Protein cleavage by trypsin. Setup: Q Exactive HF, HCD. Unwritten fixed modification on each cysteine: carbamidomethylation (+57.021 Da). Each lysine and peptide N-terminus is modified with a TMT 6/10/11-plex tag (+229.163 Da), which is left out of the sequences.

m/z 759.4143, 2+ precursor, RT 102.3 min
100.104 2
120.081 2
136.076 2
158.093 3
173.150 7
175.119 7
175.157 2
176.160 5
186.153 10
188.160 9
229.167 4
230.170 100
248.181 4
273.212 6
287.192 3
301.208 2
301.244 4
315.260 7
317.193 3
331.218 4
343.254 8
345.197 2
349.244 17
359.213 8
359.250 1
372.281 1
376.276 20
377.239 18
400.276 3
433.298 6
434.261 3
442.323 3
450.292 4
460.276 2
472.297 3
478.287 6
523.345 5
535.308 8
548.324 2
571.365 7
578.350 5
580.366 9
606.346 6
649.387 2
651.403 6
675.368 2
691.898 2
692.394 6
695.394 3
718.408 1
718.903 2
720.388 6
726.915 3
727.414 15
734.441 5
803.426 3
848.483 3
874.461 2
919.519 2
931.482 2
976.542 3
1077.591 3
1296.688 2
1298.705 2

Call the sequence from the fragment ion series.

The neutral mass of the precursor (m/z 759.4143, 2+) is 1516.814 Da.

y series, C-terminal end first, starting from the mass of water plus a proton (19.018):
y1 376.276: +357.258 = K(+229.16)
y2 523.345: +147.069 = F
y3 580.366: +57.021 = G
y4 651.403: +71.037 = A
MH+ exceeds the last y ion by 866.42, corresponding to a gap, left open

b ions, from the N-terminus, starting at a proton (1.007):
b1 377.239: +376.232 = F with the terminal +229.16
b2 478.287: +101.048 = T
b3 535.308: +57.021 = G
b4 606.346: +71.038 = A
b5 720.388: +114.042 = N

b 720.388 plus y 651.403 differs from the neutral mass plus two protons by 147.04 = M(+15.99)

Result: FTGANM(+15.99)AGFK, 1516.811 Da (calculated).

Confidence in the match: near certain
Explained peaks: 120.081 -> immonium F, 230.170 -> cleaved tag, 349.244 -> a1, 359.250 -> y1-NH3, 376.276 -> y1, 377.239 -> b1, 450.292 -> a2, 460.276 -> b2-H2O, 478.287 -> b2, 523.345 -> y2, 535.308 -> b3, 578.350 -> a4, 580.366 -> y3, 606.346 -> b4, 651.403 -> y4, 692.394 -> a5, 720.388 -> b5, 727.414 -> prec-CH4SO++, 734.441 -> y5-CH4SO, 803.426 -> b6-CH4SO, 848.483 -> y6-CH4SO, 874.461 -> b7-CH4SO, 919.519 -> y7-CH4SO, 931.482 -> b8-CH4SO, 976.542 -> y8-CH4SO, 1077.591 -> y9-CH4SO